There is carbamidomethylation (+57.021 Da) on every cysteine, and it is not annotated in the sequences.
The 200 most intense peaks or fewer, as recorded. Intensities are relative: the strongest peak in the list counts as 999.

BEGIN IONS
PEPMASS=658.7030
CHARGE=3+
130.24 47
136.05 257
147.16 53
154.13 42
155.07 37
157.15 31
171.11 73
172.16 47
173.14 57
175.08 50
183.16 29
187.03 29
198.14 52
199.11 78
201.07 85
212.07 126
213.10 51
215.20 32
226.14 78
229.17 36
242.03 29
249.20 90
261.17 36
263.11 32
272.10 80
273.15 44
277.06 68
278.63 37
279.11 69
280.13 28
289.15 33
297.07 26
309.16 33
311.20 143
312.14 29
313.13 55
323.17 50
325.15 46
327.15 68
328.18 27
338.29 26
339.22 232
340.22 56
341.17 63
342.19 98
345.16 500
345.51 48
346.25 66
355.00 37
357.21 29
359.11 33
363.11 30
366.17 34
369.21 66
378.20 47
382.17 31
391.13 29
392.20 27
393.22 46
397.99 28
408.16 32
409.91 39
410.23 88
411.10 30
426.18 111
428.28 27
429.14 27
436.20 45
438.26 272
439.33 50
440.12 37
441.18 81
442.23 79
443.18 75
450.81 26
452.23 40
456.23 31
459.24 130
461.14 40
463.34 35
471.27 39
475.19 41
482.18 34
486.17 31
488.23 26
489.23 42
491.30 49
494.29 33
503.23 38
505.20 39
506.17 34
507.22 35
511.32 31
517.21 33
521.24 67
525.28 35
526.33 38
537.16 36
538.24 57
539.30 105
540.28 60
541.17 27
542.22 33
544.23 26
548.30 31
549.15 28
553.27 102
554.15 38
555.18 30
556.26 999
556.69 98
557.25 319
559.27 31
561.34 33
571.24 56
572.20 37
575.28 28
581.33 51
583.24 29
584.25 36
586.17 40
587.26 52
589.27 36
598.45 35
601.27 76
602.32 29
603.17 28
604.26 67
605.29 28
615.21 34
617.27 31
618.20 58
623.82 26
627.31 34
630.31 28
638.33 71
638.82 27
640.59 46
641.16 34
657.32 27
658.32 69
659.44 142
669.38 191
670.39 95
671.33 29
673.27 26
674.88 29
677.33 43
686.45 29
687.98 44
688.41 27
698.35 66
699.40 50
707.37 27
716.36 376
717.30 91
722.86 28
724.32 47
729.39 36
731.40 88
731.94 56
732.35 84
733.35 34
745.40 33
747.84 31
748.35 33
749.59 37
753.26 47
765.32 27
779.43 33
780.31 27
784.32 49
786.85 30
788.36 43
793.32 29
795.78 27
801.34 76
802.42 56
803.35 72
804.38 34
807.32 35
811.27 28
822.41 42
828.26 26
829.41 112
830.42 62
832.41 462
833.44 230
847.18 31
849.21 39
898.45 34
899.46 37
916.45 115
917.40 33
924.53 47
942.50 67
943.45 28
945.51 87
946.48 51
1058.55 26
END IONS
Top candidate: LSPGAIVYDLIYIPNPTK [99%]
Formula: C94H148N20O26
Monoisotopic mass: 1973.0874 Da
Mass error: -0.1 ppm
Intensity explained: 28%
Bonds covered: 11 of 17
Species: Trichodesmium erythraeum
Observed mass: 1973.087 Da
Residues the ladder does not order: L1-S2, P3-A5, Y8-D9, P16-K18
Assignments:
556.26	y_5
345.16	y_3
832.41	y_7
136.05	imm Y
833.44	y_7 isotope
669.38	y_6
459.24	y_4
916.45	b_9
426.18	b_5
539.30	b_6
670.39	y_6 isotope
945.51	y_8
201.07	b_2
441.18	y_4-H2O
638.33	b_7
946.48	y_8 isotope
917.40	b_9 isotope
1058.55	y_9

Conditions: The sample is from Trichodesmium erythraeum IMS101. Sample conditions: strain: IMS101. Proteins were cut into peptides with trypsin. Acquired on Orbitrap Fusion. Fragment m/z values are accurate only to about 0.5.